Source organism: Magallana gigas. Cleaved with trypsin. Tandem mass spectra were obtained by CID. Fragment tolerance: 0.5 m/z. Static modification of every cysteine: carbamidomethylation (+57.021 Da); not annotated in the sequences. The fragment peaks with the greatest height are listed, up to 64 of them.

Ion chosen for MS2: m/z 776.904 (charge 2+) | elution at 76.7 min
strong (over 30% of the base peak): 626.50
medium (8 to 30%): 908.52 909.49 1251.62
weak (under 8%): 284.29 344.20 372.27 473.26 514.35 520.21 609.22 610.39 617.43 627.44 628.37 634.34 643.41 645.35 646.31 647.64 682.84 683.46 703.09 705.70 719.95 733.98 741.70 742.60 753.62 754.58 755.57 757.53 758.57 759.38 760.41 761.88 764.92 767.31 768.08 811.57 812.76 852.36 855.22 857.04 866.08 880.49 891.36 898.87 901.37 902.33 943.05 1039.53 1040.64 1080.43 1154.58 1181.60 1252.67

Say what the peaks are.
626.50 [y(12)++], 908.52 [y(9)], 909.49 [y(9) iso1], 1251.62 [y(12)], 645.35 [b(6)], 682.84 [y(13)++], 1252.67 [y(12) iso1], 768.08 [parent-H2O++], 473.26 [y(4)], 1039.53 [y(10)], 372.27 [y(3)], 646.31 [b(6) iso1], 1080.43 [b(11)], 1040.64 [y(10) iso1]

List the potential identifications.
STIPDMPPAGITPQK
Match confidence: almost certain

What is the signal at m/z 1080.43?
m/z: 1080.43 | Ion: b(11) | Description: the first 11 residues (STIPDMPPAGI), charge 1+

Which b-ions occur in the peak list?
b6 and b11.

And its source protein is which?
Alanine--glyoxylate aminotransferase 2, mitochondrial (A0A8W8K423), residues 20 to 34 (not unique: other genes encoding it, 1).

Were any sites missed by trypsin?
No site was missed.